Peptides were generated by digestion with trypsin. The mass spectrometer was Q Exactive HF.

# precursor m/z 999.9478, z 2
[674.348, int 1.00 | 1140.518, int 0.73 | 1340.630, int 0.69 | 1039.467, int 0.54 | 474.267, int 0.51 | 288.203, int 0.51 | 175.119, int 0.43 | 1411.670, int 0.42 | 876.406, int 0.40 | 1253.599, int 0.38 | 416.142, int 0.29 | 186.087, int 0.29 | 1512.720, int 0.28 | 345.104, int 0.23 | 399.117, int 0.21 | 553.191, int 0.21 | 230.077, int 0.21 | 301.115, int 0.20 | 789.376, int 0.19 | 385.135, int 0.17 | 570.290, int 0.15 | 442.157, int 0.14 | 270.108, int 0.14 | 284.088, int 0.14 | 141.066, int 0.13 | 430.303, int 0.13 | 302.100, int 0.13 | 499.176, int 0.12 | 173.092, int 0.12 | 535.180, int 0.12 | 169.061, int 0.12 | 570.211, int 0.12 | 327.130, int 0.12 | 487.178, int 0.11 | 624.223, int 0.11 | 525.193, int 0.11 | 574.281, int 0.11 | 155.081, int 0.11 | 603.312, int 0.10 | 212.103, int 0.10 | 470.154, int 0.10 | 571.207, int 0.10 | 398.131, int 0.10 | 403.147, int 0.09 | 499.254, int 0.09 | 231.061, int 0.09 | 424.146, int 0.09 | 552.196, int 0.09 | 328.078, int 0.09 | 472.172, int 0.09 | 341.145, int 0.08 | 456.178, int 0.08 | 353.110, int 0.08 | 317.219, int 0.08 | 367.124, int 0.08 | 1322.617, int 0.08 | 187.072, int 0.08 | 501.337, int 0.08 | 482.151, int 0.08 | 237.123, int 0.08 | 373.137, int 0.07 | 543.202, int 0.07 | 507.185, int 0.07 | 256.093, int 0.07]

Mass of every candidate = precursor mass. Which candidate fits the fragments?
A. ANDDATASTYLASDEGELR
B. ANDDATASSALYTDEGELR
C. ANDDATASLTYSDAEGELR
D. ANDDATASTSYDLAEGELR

C: ANDDATASLTYSDAEGELR.

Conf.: high, 99%
Matched peaks: 175.119 is y1 +R | 288.203 is y2 +L | 474.267 is y4 +GE | 603.312 is y5 +E | 674.348 is y6 +A | 789.376 is y7 +D | 876.406 is y8 +S | 1039.467 is y9 +Y | 1140.518 is y10 +T | 1253.599 is y11 +L | 1340.630 is y12 +S | 1411.670 is y13 +A | 1512.720 is y14 +T | 186.087 is b2 +AN | 301.115 is b3 +D | 416.142 is b4 +D | 487.178 is b5 +A | 1322.617 is y12-H2O | 169.061 is b2-NH3 | 284.088 is b3-NH3 | 398.131 is b4-H2O | 399.117 is b4-NH3 | 470.154 is b5-NH3 | 570.211 is b6-H2O | 571.207 is b6-NH3 | 155.081 is int AT-H2O | 173.092 is int AT | 187.072 is int DA | 230.077 is int ND | 231.061 is int DD | 302.100 is int DDA | 345.104 is int NDD | 373.137 is int DAEG | 403.147 is int DDAT